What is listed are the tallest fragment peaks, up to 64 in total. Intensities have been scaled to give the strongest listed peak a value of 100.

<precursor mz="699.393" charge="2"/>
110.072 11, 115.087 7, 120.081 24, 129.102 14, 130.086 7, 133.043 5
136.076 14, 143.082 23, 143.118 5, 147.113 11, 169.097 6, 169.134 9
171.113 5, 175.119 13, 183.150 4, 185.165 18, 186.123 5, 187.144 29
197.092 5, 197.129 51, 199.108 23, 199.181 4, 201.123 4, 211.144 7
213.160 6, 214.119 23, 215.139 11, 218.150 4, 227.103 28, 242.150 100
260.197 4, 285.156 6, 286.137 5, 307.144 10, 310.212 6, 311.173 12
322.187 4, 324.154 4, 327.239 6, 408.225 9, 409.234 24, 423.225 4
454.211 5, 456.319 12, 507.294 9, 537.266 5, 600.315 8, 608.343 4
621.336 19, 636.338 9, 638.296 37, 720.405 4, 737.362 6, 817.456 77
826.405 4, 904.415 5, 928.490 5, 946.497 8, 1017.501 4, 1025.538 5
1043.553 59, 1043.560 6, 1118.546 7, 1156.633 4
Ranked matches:
1. AAVLPEPVNVW(+3.99)AK	90%
PTMs: oxidation to kynurenine on W11; Backbone bonds with an ion: 11 of 12; Order not shown by the fragments: none
Fragment matches: 115.087 [a2], 129.102 [y1-H2O], 130.086 [y1-NH3], 143.082 [b2], 143.118 [int AV-CO], 147.113 [y1], 169.134 [int PV-CO], 171.113 [int AV], 183.150 [int LP-CO], 185.165 [int VL-CO], 186.123 [int VN-CO], 197.129 [int PV], 199.108 [int PE-CO], 201.123 [y2-NH3], 211.144 [int LP], 213.160 [int VL], 214.119 [int VN], 218.150 [y2], 227.103 [int PE], 242.150 [b3], 310.212 [int VLP], 311.173 [int PVN], 324.154 [int PEP], 408.225 [y3], 409.234 [y7^2+], 423.225 [int PEPV], 507.294 [y4], 537.266 [int PEPVN], 600.315 [int PVNVW(+3.99)], 621.336 [y5], 636.338 [int PEPVNV], 720.405 [y6], 817.456 [y7], 928.490 [y8-H2O], 946.497 [y8], 1025.538 [y9-H2O], 1043.553 [y9], 1156.633 [y10]

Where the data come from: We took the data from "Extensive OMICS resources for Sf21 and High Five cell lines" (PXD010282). The study's record names Spodoptera frugiperda and Trichoplusia ni. Recorded for this sample: strain: Sf21; material: cells; extract: tryptic peptides, high pH reversed-phase prefractionated; method: MaxQuant Andromeda peak list, HCD FTMS. Digested with trypsin. Fragment peaks have been charge-reduced to 1+ wherever their charge could be determined.